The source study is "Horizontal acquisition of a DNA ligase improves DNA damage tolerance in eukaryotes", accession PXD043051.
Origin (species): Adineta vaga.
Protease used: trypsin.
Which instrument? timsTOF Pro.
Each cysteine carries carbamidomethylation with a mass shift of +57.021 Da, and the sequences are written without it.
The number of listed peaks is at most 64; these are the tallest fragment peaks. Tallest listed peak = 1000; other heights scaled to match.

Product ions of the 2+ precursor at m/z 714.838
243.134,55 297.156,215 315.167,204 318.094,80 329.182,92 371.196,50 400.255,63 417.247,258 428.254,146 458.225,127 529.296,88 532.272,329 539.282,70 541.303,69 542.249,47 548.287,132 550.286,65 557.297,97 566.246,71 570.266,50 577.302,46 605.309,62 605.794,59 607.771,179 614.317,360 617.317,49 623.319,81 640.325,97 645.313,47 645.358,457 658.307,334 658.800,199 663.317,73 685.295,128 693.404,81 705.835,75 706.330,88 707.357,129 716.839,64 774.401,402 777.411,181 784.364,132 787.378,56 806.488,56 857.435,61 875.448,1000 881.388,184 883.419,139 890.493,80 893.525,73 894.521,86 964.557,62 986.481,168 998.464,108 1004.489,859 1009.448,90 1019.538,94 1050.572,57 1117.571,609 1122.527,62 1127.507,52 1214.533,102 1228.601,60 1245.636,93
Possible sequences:
- LTSEDVVDQICK and a sodium ion in place of a proton (+21.982 Da), position not fixed by the fragments	90%
Observed mass: 1427.661 Da
Annotation: 548.29 [y4] | 607.77 [y10^2+] | 617.32 [a6] | 645.31 [b6] | 685.30 [y5] | 705.84 [precursor-18^2+] | 706.33 [precursor-17^2+] | 784.36 [y6] | 881.39 [b8] | 998.46 [y8] | 1009.45 [b9] | 1122.53 [b10] | 1127.51 [y9] | 1214.53 [y10]